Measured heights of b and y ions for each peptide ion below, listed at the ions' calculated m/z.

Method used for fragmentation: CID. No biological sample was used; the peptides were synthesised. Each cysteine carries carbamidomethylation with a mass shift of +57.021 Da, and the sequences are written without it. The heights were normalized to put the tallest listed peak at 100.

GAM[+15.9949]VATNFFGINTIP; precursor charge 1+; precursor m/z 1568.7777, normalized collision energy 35
	955.4342  3 b9
	1012.4557  1 b10
	1125.5398  13 b11
	1239.5826  2 b12
	1340.6304  5 b13
	1453.7144  100 b14

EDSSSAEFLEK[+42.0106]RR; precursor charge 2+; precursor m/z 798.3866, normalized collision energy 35
	445.7640  5 y6(2+)
	501.3256  5 y3
	545.8038  1 y8(2+)
	589.3198  1 y9(2+)
	633.2802  1 b11(2+)
	676.3519  100 y11(2+)
	733.8654  13 y12(2+)
	890.5207  2 y6
	1177.6324  1 y9
	1421.6543  2 b12

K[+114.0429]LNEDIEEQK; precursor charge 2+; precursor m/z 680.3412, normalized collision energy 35
	275.1714  9 y2
	356.2292  24 b2
	357.6745  3 b5(2+)
	404.2140  9 y3
	470.2722  12 b3
	533.2566  25 y4
	543.2591  1 b8(2+)
	599.3148  8 b4
	646.3406  25 y5
	714.3417  14 b5
	761.3676  24 y6
	827.4258  17 b6
	890.4102  24 y7
	956.4683  17 b7
	1004.4531  100 y8
	1085.5110  18 b8
	1117.5371  9 y9
	1213.5696  10 b9

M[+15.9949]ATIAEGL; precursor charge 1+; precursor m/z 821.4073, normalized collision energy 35
	320.1275  4 b3
	389.2031  4 y4
	433.2115  11 b4
	502.2871  16 y5
	504.2487  30 b5
	603.3348  28 y6
	633.2913  63 b6
	674.3719  3 y7
	690.3127  100 b7

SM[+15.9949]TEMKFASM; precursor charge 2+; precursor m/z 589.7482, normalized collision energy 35
	235.0747  43 b2
	237.0903  47 y2
	336.1224  10 b3
	455.1959  13 y4
	465.1650  13 b4
	471.7066  7 b8(2+)
	515.2227  33 b9(2+)
	546.2321  3 y9(2+)
	583.2908  20 y5
	596.2054  7 b5
	714.3314  37 y6
	724.3004  13 b6
	843.3739  23 y7
	871.3688  13 b7
	942.4059  100 b8
	944.4216  80 y8
	1029.4380  47 b9

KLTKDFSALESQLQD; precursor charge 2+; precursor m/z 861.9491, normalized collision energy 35
	262.1034  3 y2
	343.2340  3 b3
	375.1874  7 y3
	471.3289  5 b4
	502.7924  2 b9(2+)
	503.2460  4 y4
	567.3137  1 b10(2+)
	586.3559  24 b5
	590.2780  10 y5
	610.8297  5 b11(2+)
	674.8590  14 b12(2+)
	690.8357  7 y12(2+)
	719.3206  14 y6
	731.4010  20 b13(2+)
	733.4243  14 b6
	741.3596  6 y13(2+)
	795.4303  100 b14(2+)
	797.9016  12 y14(2+)
	820.4564  15 b7
	832.4047  20 y7
	891.4935  23 b8
	903.4418  6 y8
	990.4738  8 y9
	1004.5775  54 b9
	1133.6201  56 b10
	1137.5422  18 y10
	1220.6521  14 b11
	1252.5692  6 y11
	1348.7107  23 b12
	1380.6642  3 y12
	1461.7948  29 b13
	1481.7118  4 y13
	1594.7959  1 y14

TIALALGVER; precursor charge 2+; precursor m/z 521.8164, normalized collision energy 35
	175.1190  4 y1
	215.1390  28 b2
	286.1761  19 b3
	287.1714  3 y5(2+)
	304.1616  9 y2
	399.2602  15 b4
	403.2299  13 y3
	414.7505  8 y8(2+)
	460.2514  77 y4
	470.2973  19 b5
	471.2926  5 y9(2+)
	573.3355  37 y5
	583.3813  31 b6
	640.4028  7 b7
	644.3726  42 y6
	739.4713  6 b8
	757.4567  19 y7
	828.4938  100 y8
	868.5139  3 b9

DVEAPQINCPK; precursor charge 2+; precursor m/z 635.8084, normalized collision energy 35
	215.1026  12 b2
	244.1656  3 y2
	344.1452  18 b3
	404.1962  7 y3
	415.1823  33 b4
	428.7209  27 y7(2+)
	464.2395  14 y8(2+)
	518.2391  12 y4
	528.7607  23 y9(2+)
	578.2950  2 y10(2+)
	753.3777  8 b7
	759.3818  2 y6
	856.4346  100 y7
	867.4207  4 b8
	927.4717  27 y8
	1027.4513  4 b9
	1056.5143  7 y9

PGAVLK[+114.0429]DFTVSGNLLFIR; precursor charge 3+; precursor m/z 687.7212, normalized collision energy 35
	226.1186  9 b3
	274.6814  1 y4(2+)
	288.2030  11 y2
	325.1870  23 b4
	340.7081  3 b6(2+)
	388.2449  1 y6(2+)
	398.2216  2 b7(2+)
	435.2714  59 y3
	438.2711  39 b5
	460.2716  8 y8(2+)
	471.7558  3 b8(2+)
	509.8058  7 y9(2+)
	522.2797  11 b9(2+)
	548.3555  69 y4
	560.3297  9 y10(2+)
	571.8138  21 b10(2+)
	615.3299  28 b11(2+)
	633.8639  5 y11(2+)
	643.8406  25 b12(2+)
	661.4396  31 y5
	680.4090  5 b6
	700.8621  7 b13(2+)
	757.4041  19 b14(2+)
	775.4825  23 y6
	795.4359  15 b7
	812.4463  13 y13(2+)
	813.9461  16 b15(2+)
	832.5040  59 y7
	868.9883  19 y14(2+)
	887.4803  11 b16(2+)
	918.5225  10 y15(2+)
	919.5359  100 y8
	942.5043  13 b8
	944.0223  15 b17(2+)
	954.0411  3 y16(2+)
	982.5518  3 y17(2+)
	1018.6044  22 y9
	1043.5520  12 b9
	1119.6521  7 y10
	1142.6205  6 b10
	1229.6525  1 b11

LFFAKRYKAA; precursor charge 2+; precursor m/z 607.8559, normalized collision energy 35
	261.1598  14 b2
	289.1870  2 y3
	368.7269  2 y6(2+)
	404.2454  4 y7(2+)
	408.2282  10 b3
	452.2504  4 y4
	463.7660  1 b7(2+)
	477.7796  68 y8(2+)
	479.2653  5 b4
	527.8135  100 b8(2+)
	551.3138  33 y9(2+)
	563.3320  37 b9(2+)
	736.4464  18 y6
	763.4614  6 b6
	807.4835  27 y7
	926.5247  5 b7
	954.5519  31 y8
	1054.6196  3 b8

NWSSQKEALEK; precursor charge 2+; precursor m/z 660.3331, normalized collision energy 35
	276.1554  9 y2
	301.1295  33 b2
	359.2107  3 y6(2+)
	388.1616  10 b3
	389.2395  11 y3
	423.2400  4 y7(2+)
	460.2766  23 y4
	466.2170  3 b8(2+)
	466.7560  3 y8(2+)
	475.1936  2 b4
	510.2720  33 y9(2+)
	522.7591  2 b9(2+)
	587.2804  5 b10(2+)
	589.3192  22 y5
	603.2521  43 b5
	717.4141  20 y6
	731.3471  2 b6
	845.4727  13 y7
	860.3897  16 b7
	931.4268  9 b8
	932.5048  46 y8
	1019.5367  100 y9
	1044.5109  12 b9
	1173.5535  15 b10

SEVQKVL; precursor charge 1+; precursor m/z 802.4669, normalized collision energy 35
	316.1503  6 b3
	359.2653  4 y3
	444.2089  13 b4
	487.3239  3 y4
	572.3038  20 b5
	586.3923  4 y5
	671.3723  100 b6

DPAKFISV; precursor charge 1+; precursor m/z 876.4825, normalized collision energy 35
	284.1241  5 b3
	412.2191  12 b4
	559.2875  21 b5
	593.3657  10 y5
	664.4028  7 y6
	672.3715  83 b6
	759.4036  31 b7
	761.4556  100 y7